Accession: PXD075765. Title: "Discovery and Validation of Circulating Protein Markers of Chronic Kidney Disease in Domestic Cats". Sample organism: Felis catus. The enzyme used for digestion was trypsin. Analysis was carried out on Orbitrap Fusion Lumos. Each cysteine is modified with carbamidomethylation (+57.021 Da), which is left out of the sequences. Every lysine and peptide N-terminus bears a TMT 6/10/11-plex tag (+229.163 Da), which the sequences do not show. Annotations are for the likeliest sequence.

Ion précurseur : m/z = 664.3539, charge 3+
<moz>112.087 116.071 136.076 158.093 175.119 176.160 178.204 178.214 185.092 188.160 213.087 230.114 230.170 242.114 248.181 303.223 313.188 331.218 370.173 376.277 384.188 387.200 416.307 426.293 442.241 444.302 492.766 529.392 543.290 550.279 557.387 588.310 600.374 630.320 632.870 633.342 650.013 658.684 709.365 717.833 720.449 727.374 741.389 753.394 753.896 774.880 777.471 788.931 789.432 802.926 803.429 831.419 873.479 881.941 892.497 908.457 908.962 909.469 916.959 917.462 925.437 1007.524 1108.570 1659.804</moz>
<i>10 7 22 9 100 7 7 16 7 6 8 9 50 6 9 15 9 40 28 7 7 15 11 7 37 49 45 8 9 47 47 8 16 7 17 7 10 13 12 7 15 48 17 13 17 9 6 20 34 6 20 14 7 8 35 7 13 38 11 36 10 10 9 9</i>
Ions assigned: 112.087 = immonium R-NH3, 136.076 = immonium Y, 158.093 = y1-NH3, 175.119 = y1, 185.092 = int PS, 230.170 = tag ion, 242.114 = int PSG, 303.223 = a1, 331.218 = b1, 384.188 = y3-NH3, 416.307 = a2, 426.293 = b2-H2O, 444.302 = b2, 492.766 = y9(2+), 529.392 = a3, 550.279 = y10(2+), 557.387 = b3, 709.365 = b11-NH3(2+), 717.833 = y13(2+), 720.449 = b4, 741.389 = y7, 777.471 = b5, 892.497 = b6, 908.962 = b15(2+), 1007.524 = b7
Proposed peptides:
  TIIYGDN[+0.9840]SRPSGVPER (99%)
Modified residues: deamidation on N7
Elemental formula: C83[13C]4H140N23[15N]O29
Mass error: +3.8 ppm
Bonds covered: 9 of 15
Observed mass: 1990.040 Da